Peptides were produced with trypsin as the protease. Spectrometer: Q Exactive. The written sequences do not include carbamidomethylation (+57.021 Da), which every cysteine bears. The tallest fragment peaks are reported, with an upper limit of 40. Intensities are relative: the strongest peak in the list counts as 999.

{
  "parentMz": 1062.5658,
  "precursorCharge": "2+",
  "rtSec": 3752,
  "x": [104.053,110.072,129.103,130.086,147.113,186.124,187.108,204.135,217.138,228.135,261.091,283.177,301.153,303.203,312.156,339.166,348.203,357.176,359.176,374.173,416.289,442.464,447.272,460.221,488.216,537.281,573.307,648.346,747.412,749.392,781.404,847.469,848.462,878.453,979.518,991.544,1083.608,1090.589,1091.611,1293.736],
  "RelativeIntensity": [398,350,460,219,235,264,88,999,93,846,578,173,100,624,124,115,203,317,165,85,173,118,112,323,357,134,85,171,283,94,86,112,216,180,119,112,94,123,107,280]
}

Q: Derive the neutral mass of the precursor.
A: With 1.00728 as the proton mass, (m/z − 1.00728) × 2 = 2123.117 Da.

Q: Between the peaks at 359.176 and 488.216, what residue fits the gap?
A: gap=129.040; residue=glutamate (E); residue mass=129.043

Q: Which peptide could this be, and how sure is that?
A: GGIMEIETPIHVSNVMIVGK, 99%

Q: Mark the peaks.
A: M immonium at 104.05, H immonium at 110.07, y1-H2O at 129.10, y1-NH3 at 130.09, y1 at 147.11, y2-H2O at 186.12, y2-NH3 at 187.11, y2 at 204.14, b3 at 228.14, ME internal at 261.09, VSN internal at 301.15, y3 at 303.20, PIH internal at 348.20, b4 at 359.18, IME internal at 374.17, y4 at 416.29, PIHV internal at 447.27, a5 at 460.22, b5 at 488.22, PIHVSN internal at 648.35, y8 at 847.47, y10 at 1083.61, y12 at 1293.74

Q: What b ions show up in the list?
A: b3, b4 and b5.

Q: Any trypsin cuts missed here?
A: None present.

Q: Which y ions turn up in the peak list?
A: y1, y2, y3, y4, y8, y10 and y12.

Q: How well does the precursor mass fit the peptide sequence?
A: Error in ppm: +2.4 (calculated m/z 1062.5632).